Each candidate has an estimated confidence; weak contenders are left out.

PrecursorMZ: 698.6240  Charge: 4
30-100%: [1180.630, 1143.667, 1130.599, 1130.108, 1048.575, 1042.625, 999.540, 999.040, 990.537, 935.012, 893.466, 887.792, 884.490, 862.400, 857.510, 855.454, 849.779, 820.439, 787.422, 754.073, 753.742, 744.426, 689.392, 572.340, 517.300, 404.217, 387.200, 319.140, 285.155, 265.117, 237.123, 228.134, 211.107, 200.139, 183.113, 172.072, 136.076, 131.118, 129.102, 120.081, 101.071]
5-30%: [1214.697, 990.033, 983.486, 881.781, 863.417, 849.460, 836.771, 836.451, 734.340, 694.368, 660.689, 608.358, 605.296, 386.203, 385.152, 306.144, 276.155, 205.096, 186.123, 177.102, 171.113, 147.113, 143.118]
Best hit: INGFTYVQTKFDYATGKLNIIQEK, probability 99%
PTMs: none; Formula: C129H199N31O38; Monoisotopic mass: 2790.4592 Da; Error: +2.7 ppm; Bonds covered: 19 of 23; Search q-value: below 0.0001; Organism: Akkermansia muciniphila; Order not shown by the fragments: F11-D12, Y13-A14, G16-K17, N19-I20
Ions assigned: y1 = 147.113, y2 = 276.155, y3 = 404.217, y4 = 517.300, y6 = 744.426, y7 = 857.510, y9 = 1042.625, y10 = 1143.667, y10^2 = 572.340, y12^2 = 689.392, y14^2 = 820.439, y15^2 = 884.490, y16^2 = 935.012, y17^2 = 999.040, y18^2 = 1048.575, y19^2 = 1130.108, y19^3 = 753.742, y20^2 = 1180.630, y20^3 = 787.422, y21^3 = 836.451, y22^3 = 855.454, y23^3 = 893.466, b2 = 228.134, b3 = 285.155, y1-H2O = 129.102, y3-H2O = 386.203, y17-H2O^2 = 990.033, y17-NH3^2 = 990.537, b2-NH3 = 211.107, a2 = 200.139, prec-NH3^4 = 694.368, internal-NG = 172.072, internal-GF-CO = 177.102, internal-GK = 186.123, internal-GF = 205.096, internal-TY-CO = 237.123, internal-TY = 265.117, internal-GFT = 306.144, internal-NGF = 319.140, imm(Q) = 101.071, imm(F) = 120.081, imm(Y) = 136.076, y19^3 13C = 754.073, y17^2 13C = 999.540

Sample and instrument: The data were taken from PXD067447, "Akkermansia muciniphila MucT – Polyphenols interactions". Sample: Akkermansia muciniphila ATCC BAA-835. Conditions of this sample: strain: MucT (ATCC BAA-835); material: cells; medium: basal medium; treatment: vehicle control; time: 21 h. Enzyme: trypsin. The fragmentation method was HCD, and the measurements were made on Orbitrap Exploris 480.